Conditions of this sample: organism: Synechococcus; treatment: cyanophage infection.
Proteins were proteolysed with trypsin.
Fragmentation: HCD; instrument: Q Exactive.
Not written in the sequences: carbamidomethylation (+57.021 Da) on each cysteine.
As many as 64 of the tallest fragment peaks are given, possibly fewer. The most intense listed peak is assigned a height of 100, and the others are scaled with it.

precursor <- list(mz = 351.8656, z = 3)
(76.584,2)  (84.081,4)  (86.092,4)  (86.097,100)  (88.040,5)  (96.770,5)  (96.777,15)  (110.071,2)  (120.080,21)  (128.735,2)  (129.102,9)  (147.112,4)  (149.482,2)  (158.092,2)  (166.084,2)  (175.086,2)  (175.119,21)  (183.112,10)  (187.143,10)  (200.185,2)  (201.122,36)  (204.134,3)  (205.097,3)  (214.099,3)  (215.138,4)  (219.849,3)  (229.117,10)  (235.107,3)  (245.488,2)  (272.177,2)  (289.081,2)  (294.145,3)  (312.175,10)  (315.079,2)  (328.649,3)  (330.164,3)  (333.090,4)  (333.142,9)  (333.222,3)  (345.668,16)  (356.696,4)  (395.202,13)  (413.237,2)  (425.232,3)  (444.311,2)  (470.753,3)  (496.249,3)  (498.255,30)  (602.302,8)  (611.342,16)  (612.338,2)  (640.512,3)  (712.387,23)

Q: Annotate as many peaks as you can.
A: y1 +R at 175.119 | y2 +H at 312.175 | y3 +W at 498.255 | y4 +I at 611.342 | y5 +T at 712.387 | y5(2+) at 356.696 | y6(2+) +L at 413.237 | y7(2+) +D at 470.753 | b2 +LD at 229.117 | y1-NH3 at 158.092 | b4-H2O at 425.232 | a2 at 201.122 | internal LT-CO at 187.143 | internal LT at 215.138 | internal DLT at 330.164 | immonium L/I at 86.097 | immonium D at 88.040 | immonium H at 110.071

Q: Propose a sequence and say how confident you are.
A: LDLTIWHR
Posterior probability: 99%

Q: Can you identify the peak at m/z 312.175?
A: m/z 312.175, ion y2, the last 2 residues (HR), charge 1+.

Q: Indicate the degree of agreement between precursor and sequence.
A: The calculated value is m/z 351.8662, and the resulting error is -1.7 ppm.